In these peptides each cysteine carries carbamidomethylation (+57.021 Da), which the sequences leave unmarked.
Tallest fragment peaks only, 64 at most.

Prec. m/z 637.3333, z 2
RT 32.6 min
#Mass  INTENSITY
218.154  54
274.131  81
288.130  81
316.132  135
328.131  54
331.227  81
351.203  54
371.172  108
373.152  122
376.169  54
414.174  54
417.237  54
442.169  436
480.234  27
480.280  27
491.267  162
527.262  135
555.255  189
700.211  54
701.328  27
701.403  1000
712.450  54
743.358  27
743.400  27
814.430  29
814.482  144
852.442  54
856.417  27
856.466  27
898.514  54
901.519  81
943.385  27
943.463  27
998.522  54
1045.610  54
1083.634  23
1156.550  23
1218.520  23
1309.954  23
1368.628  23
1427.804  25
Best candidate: (-17.03)-QGFGSLPICIAK [0.90]
PTMs: cyclisation to pyroglutamate on the N-terminus
Molecular formula: C58H92N14O16S
Calculated mass: 1272.6536 Da
Matched intensity: 63%
Neutral mass: 1272.652 Da
Assignments:
491.267 → y4
701.403 → y6
351.203 → y6 2+
814.482 → y7
901.519 → y8
316.132 → b3
373.152 → b4
442.169 → b5-H2O
555.255 → b6-H2O
288.130 → a3

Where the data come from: Experimental condition: organism: Schwanniomyces etchellsii; strain: CECT 11406; material: yeast cells. Proteolytic enzyme: trypsin. MS used: TripleTOF 6600+.